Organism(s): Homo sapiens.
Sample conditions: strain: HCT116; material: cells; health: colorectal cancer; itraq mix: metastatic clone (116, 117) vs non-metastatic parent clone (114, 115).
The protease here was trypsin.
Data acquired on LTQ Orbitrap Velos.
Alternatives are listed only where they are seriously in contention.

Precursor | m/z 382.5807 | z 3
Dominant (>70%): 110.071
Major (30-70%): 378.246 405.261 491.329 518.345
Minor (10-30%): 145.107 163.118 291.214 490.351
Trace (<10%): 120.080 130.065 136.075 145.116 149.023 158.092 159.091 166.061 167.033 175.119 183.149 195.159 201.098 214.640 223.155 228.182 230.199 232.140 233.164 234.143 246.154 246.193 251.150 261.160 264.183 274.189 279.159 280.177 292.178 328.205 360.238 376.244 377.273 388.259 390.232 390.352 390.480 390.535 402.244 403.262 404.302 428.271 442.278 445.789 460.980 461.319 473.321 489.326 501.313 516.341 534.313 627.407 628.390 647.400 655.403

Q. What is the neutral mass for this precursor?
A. Mass (neutral) 1144.720 Da, computed as (m/z − 1.00728) × 3.

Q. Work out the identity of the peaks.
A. 291.21 (y1) | 378.25 (y2) | 491.33 (y3) | 628.39 (y4) | 292.18 (b1) | 405.26 (b2) | 518.35 (b3) | 655.40 (b4) | 328.21 (b4++) | 274.19 (y1-NH3) | 360.24 (y2-H2O) | 473.32 (y3-H2O) | 264.18 (a1) | 490.35 (a3) | 627.41 (a4) | 223.16 (int. IH-CO) | 251.15 (int. IH) | 110.07 (imm(H)) | 120.08 (imm(F)) | 145.11 (cleaved tag)

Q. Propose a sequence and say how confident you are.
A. [+144.1021]-FLIHLSK[+144.1021]
P(correct): 99%
Alternative assignments: n/a

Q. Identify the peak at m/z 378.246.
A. Assignment for m/z 378.246: y2, i.e. the last 2 residues (SK), charge 1+.

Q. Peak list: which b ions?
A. b1, b2, b3 and b4.

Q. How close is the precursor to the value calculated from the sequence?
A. Compared with the calculated m/z (382.5810), the error amounts to -0.8 ppm.